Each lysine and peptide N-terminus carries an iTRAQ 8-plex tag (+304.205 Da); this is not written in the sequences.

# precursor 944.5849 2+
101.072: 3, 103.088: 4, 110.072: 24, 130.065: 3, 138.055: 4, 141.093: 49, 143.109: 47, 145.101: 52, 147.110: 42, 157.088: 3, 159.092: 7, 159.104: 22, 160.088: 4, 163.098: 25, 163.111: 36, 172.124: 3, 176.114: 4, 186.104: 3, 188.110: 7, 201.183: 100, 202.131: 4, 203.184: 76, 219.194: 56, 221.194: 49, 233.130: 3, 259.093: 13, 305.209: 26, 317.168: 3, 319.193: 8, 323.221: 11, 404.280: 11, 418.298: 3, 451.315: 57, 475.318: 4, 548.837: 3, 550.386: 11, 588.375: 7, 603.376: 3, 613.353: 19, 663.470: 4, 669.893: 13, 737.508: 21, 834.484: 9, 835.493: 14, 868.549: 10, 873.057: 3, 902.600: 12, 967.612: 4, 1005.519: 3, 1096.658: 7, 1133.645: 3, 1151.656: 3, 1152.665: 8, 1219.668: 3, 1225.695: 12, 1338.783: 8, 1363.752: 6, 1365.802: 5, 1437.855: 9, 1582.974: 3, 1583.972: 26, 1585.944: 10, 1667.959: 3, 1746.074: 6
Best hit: KMVEEIVK (prob. 99%)
Modifications: only the fixed ones | Calculated mass: 1887.1631 Da | Precursor error: -4.2 ppm | Cleavages seen: 7 of 7 | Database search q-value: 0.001 | Stretches of unproven order: none
Interpreted peaks:
101.072: 3 [none], 103.088: 4 [none], 110.072: 24 [none], 130.065: 3 [none], 138.055: 4 [none], 141.093: 49 [none], 143.109: 47 [none], 145.101: 52 [none], 147.110: 42 [none], 157.088: 3 [none], 159.092: 7 [none], 159.104: 22 [none], 160.088: 4 [none], 163.098: 25 [none], 163.111: 36 [none], 172.124: 3 [none], 176.114: 4 [none], 186.104: 3 [none], 188.110: 7 [none], 201.183: 100 [none], 202.131: 4 [none], 203.184: 76 [none], 219.194: 56 [none], 221.194: 49 [none], 233.130: 3 [none], 259.093: 13 [none], 305.209: 26 [tag ion], 317.168: 3 [none], 319.193: 8 [none], 323.221: 11 [none], 404.280: 11 [none], 418.298: 3 [none], 451.315: 57 [y1+], 475.318: 4 [none], 548.837: 3 [b4++], 550.386: 11 [y2+], 588.375: 7 [none], 603.376: 3 [none], 613.353: 19 [b5++], 663.470: 4 [y3+], 669.893: 13 [b6++], 737.508: 21 [b1+], 834.484: 9 [none], 835.493: 14 [none], 868.549: 10 [b2+], 873.057: 3 [none], 902.600: 12 [none], 967.612: 4 [b3+], 1005.519: 3 [none], 1096.658: 7 [b4+], 1133.645: 3 [y7-H2O+], 1151.656: 3 [y7+], 1152.665: 8 [none], 1219.668: 3 [none], 1225.695: 12 [b5+], 1338.783: 8 [b6+], 1363.752: 6 [none], 1365.802: 5 [none], 1437.855: 9 [b7+], 1582.974: 3 [none], 1583.972: 26 [none], 1585.944: 10 [none], 1667.959: 3 [none], 1746.074: 6 [none]

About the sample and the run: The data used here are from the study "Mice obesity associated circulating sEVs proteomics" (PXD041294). Sample conditions: organism: Mus musculus; strain: C57BL/6; material: circulating small extracellular vesicles from blood; extract: ultracentrifugation-purified small extracellular vesicles, tryptic peptides; diet: control diet and high fat diet samples mixed (iTRAQ). The digestion used trypsin. The spectra were recorded on Q Exactive.